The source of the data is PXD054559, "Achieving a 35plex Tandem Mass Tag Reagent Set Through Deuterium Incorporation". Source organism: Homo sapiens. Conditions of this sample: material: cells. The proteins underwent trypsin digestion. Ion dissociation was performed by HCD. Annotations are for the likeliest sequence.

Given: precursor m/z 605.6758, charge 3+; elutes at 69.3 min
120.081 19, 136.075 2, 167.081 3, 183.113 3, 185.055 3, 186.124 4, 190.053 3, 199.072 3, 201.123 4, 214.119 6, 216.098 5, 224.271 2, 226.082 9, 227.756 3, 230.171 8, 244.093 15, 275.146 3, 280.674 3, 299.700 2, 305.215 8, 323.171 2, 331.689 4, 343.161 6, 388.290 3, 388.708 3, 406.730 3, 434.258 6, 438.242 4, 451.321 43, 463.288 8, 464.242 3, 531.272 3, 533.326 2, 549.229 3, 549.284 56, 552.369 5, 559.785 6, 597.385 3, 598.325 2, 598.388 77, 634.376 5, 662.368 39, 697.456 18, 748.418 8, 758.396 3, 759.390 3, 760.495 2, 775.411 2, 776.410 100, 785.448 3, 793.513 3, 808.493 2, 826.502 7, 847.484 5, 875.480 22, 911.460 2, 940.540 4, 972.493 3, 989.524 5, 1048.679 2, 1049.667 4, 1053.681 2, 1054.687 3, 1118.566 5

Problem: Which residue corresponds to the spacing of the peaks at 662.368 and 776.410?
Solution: Taking the difference yields 114.042, in agreement with asparagine (N), residue mass 114.043.

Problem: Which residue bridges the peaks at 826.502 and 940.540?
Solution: The spacing comes out at 114.038. That corresponds to asparagine (N), residue mass 114.043.

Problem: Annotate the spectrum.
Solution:
- 451.321: y1 +K[TMTpro]
- 598.388: y2 +F
- 299.700: y2(2+)
- 697.456: y3 +V
- 826.502: y4 +E
- 940.540: y5 +N
- 434.258: b1 +[TMTpro]-E
- 549.284: b2 +D
- 662.368: b3 +L
- 776.410: b4 +N
- 875.480: b5 +V
- 989.524: b6 +N
- 1118.566: b7 +E
- 808.493: y4-18
- 531.272: b2-18
- 758.396: b4-18
- 759.390: b4-17
- 972.493: b6-17
- 634.376: a3
- 748.418: a4
- 847.484: a5
- 186.124: NV-28 internal
- 214.119: NV internal
- 216.098: NE-28 internal
- 226.082: NE-18 internal
- 244.093: NE internal
- 343.161: DLN internal
- 120.081: F immonium
- 305.215: whole tag

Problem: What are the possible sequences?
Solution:
  [TMTpro]-EDLNVNEVFK[TMTpro] - secure, 99%

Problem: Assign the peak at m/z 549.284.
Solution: The ion observed at m/z 549.284 is b2. It represents the first 2 residues (ED), charge 1+.

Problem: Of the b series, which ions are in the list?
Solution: b1, b2, b3, b4, b5, b6 and b7.

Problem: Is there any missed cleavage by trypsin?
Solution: Zero missed sites.

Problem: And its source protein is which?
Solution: Ras-related protein Rab-23 (RAB23, Q9ULC3), residues 154 to 163.